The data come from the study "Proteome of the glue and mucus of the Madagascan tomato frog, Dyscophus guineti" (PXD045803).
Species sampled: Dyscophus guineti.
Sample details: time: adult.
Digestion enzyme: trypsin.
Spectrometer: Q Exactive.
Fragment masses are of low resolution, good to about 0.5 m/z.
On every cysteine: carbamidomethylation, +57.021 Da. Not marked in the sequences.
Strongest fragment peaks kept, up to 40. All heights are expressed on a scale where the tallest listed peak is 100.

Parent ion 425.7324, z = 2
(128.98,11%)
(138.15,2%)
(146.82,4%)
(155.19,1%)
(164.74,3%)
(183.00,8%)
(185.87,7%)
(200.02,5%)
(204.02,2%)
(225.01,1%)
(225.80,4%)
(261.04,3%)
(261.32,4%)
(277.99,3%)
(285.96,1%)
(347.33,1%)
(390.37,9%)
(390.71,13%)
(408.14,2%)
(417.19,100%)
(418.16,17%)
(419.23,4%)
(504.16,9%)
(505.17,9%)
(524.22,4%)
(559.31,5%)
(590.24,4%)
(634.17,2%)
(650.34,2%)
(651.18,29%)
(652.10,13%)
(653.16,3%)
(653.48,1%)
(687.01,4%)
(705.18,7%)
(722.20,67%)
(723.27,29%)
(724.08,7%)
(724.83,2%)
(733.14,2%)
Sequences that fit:
1. KAFGWGGK: near certain, 99%
Molecular formula: C41H59N11O9 | Precursor mass error: +0.6 ppm | Explained intensity: 46% | Bonds covered: 5 of 7 | Precursor neutral mass: 849.450 Da
Peak labels:
(128.98,11%) y1-H2O
(138.15,2%) unknown
(146.82,4%) unknown
(155.19,1%) unknown
(164.74,3%) unknown
(183.00,8%) b2-NH3
(185.87,7%) unknown
(200.02,5%) b2
(204.02,2%) y2
(225.01,1%) unknown
(225.80,4%) unknown
(261.04,3%) y3
(261.32,4%) unknown
(277.99,3%) unknown
(285.96,1%) unknown
(347.33,1%) unknown
(390.37,9%) unknown
(390.71,13%) unknown
(408.14,2%) unknown
(417.19,100%) unknown
(418.16,17%) unknown
(419.23,4%) unknown
(504.16,9%) y5
(505.17,9%) unknown
(524.22,4%) unknown
(559.31,5%) unknown
(590.24,4%) b5
(634.17,2%) unknown
(650.34,2%) unknown
(651.18,29%) y6
(652.10,13%) y6 13C
(653.16,3%) unknown
(653.48,1%) unknown
(687.01,4%) unknown
(705.18,7%) y7-NH3
(722.20,67%) y7
(723.27,29%) y7 13C
(724.08,7%) unknown
(724.83,2%) unknown
(733.14,2%) unknown